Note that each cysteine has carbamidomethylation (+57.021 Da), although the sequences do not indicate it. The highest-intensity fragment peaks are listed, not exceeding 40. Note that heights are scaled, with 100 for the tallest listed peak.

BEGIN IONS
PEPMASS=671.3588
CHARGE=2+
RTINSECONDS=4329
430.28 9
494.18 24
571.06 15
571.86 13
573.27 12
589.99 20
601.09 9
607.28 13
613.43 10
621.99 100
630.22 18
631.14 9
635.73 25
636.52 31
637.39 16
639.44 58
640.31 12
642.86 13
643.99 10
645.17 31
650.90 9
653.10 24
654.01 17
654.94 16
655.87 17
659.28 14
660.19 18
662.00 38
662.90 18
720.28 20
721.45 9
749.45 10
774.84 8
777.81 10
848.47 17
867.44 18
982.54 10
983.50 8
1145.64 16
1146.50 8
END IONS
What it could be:
* VPYDFLISLM(ox)K	99%
Formula: C64H100N12O17S; Theoretical neutral mass: 1340.7050 Da; Precursor error: -1.5 ppm; Share of listed intensity explained: 39%; Bond coverage: 6 of 10; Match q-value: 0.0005; Observed mass: 1340.703 Da; Stretches of unproven order: V1-P2, S8-K11
Fragment assignments: y4+ = 494.18, y9++ = 573.27, y5+ = 607.28, y10++ or b5+ = 621.99, precursor-H2O++ = 662.00, y6+ = 720.28, y6+ isotope = 721.45, b7+ = 848.47, y7+ = 867.44, y8+ = 982.54, y8+ isotope = 983.50, y9+ = 1145.64, y9+ isotope = 1146.50

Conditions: The digestion used trypsin. Fragment ions were generated by CID. Expect fragment mass errors of up to 0.5 m/z.